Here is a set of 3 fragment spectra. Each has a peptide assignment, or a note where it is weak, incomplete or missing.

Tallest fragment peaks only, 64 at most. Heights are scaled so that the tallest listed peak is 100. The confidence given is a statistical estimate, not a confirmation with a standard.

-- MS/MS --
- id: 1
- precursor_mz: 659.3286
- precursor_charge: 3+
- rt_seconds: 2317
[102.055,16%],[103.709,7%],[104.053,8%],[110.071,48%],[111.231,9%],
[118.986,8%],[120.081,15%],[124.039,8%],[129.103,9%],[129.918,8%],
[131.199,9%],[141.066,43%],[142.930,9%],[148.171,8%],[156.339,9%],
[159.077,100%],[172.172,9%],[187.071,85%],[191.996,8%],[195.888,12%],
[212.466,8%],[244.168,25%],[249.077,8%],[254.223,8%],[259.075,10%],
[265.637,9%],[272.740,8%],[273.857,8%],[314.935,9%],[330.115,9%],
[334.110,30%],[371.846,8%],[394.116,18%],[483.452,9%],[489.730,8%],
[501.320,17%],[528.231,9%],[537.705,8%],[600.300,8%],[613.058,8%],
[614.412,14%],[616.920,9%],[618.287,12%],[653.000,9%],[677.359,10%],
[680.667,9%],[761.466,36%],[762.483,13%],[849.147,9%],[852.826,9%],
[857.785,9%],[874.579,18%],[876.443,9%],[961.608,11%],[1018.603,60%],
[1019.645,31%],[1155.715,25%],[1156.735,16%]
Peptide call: GEM[+15.9949]MDLQHGSLFLRTPK
Match confidence: likely
Other contenders: GEMM[+15.9949]DLQHGSLFLRTPK, unlikely
The site of the modification is ambiguous.
Peak labels (best match):
* 102.055 = imm(E)
* 104.053 = imm(M)
* 110.071 = imm(H)
* 120.081 = imm(F)
* 129.103 = y1-H2O
* 159.077 = a2
* 187.071 = b2
* 244.168 = y2
* 334.110 = b3
* 501.320 = y4
* 761.466 = y6
* 1018.603 = y9

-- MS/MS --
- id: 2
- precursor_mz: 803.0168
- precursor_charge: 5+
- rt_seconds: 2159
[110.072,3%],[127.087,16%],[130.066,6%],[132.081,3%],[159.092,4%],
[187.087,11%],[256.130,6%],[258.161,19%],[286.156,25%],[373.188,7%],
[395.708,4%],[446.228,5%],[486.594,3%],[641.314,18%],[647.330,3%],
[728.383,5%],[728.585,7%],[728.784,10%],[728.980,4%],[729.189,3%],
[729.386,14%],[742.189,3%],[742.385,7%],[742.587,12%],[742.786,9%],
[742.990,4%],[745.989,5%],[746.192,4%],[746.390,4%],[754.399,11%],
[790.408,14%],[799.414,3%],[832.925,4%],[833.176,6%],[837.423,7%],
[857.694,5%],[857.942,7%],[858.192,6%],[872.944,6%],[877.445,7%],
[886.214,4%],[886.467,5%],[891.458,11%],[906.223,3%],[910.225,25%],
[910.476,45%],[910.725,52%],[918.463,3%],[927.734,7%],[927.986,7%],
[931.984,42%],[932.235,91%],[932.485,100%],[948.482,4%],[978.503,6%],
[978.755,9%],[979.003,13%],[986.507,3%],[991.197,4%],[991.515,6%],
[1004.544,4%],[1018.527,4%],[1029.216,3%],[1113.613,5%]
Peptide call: VWSPLVTEEGKRHPYKMNLASEPQEVLHIGSAHNR as its M+1 isotope
Match confidence: probable
Peak labels:
* 110.072 = imm(H)
* 159.092 = imm(W)
* 258.161 = a2
* 286.156 = b2
* 373.188 = b3
* 446.228 = y8++
* 486.594 = y13+++
* 641.314 = y6
* 728.383 = y32^5
* 728.585 = y32^5 M+1
* 728.784 = y32^5 M+2
* 728.980 = y32^5 M+3
* 729.386 = y13++
* 754.399 = y7
* 799.414 = p-NH3^5
* 837.423 = y15++
* 872.944 = y16++
* 891.458 = y8
* 986.507 = y18++
* 1004.544 = y9

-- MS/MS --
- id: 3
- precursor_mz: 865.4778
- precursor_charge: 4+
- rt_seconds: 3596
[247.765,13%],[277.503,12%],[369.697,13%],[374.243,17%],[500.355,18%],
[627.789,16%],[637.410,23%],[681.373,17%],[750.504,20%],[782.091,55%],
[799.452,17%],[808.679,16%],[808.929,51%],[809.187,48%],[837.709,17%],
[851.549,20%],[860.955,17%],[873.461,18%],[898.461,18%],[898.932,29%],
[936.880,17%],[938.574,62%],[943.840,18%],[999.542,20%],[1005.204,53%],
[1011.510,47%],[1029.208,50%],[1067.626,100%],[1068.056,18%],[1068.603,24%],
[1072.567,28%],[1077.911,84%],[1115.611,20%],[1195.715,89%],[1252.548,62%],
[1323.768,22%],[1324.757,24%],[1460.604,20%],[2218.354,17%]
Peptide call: LIFAGKQLEDGRTLSDYNIQKESTLHLVLR as its M+1 isotope
Match confidence: probable
Peak labels:
* 374.243 = b3
* 500.355 = y4
* 637.410 = y5
* 750.504 = y6
* 808.679 = y28++++
* 808.929 = y28++++ M+1
* 809.187 = y28++++ M+2
* 851.549 = y7
* 860.955 = p-NH3++++
* 938.574 = y8
* 1005.204 = y26+++
* 1011.510 = b18++
* 1067.626 = y9
* 1068.056 = b19++
* 1077.911 = y28+++
* 1115.611 = b10
* 1195.715 = y10
* 1323.768 = y11

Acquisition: Sample species: Homo sapiens. Proteins were cut into peptides with trypsin. The experiment used HCD for fragmentation.